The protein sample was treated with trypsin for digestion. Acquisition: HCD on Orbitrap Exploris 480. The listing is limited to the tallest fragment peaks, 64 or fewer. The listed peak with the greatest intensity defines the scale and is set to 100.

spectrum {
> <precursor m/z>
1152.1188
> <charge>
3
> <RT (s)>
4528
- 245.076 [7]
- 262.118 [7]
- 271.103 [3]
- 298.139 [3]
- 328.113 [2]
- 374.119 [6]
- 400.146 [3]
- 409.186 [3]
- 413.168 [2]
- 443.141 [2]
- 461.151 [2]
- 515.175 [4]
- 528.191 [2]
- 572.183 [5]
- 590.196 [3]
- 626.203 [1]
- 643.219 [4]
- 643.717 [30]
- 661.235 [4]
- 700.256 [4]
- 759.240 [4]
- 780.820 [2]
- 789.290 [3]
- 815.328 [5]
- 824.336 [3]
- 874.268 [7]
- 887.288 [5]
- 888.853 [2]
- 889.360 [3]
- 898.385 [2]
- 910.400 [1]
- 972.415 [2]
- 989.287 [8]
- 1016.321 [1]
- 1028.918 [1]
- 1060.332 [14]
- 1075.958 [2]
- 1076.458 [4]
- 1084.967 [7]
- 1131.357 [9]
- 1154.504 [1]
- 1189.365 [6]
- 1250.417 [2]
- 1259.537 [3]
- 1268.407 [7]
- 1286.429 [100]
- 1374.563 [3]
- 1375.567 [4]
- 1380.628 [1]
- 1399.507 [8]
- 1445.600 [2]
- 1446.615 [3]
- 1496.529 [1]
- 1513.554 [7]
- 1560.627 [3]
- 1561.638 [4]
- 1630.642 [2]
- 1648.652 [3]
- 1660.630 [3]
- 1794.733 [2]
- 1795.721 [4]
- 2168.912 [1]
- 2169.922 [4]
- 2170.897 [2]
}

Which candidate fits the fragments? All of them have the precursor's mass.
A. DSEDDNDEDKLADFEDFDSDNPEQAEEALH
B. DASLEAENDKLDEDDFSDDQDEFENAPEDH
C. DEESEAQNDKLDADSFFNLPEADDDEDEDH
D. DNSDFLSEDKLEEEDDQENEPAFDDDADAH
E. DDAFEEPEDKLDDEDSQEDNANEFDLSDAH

DEESEAQNDKLDADSFFNLPEADDDEDEDH, labeled C. The b and y ion matches total 0 for A, 2 for B, 29 for C, 0 for D and 2 for E.

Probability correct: 0.99
Ions assigned:
245.076: b2
262.118: int. FN
271.103: y2
298.139: int. PEA
374.119: b3
400.146: y3
409.186: int. FFN
413.168: int. PEAD
443.141: b4-H2O
461.151: b4
515.175: y4
528.191: int. PEADD
572.183: b5-H2O
590.196: b5
626.203: y5-H2O
643.219: b6-H2O
643.717: y11++
661.235: b6
700.256: y12++
759.240: y6
780.820: b14++
789.290: b7
815.328: b15-H2O++
824.336: b15++
874.268: y7
888.853: b16-H2O++
889.360: b16-NH3++
989.287: y8
1060.332: y9
1075.958: b19-H2O++
1076.458: b19-NH3++
1084.967: b19++
1189.365: y10
1259.537: b11
1268.407: y11-H2O
1286.429: y11
1374.563: b12
1375.567: b12 isotope
1399.507: y12
1445.600: b13
1446.615: b13 isotope
1496.529: y13-NH3
1513.554: y13
1560.627: b14
1561.638: b14 isotope
1630.642: b15-NH3
1660.630: y14
1794.733: b16
1795.721: b16 isotope
2168.912: b19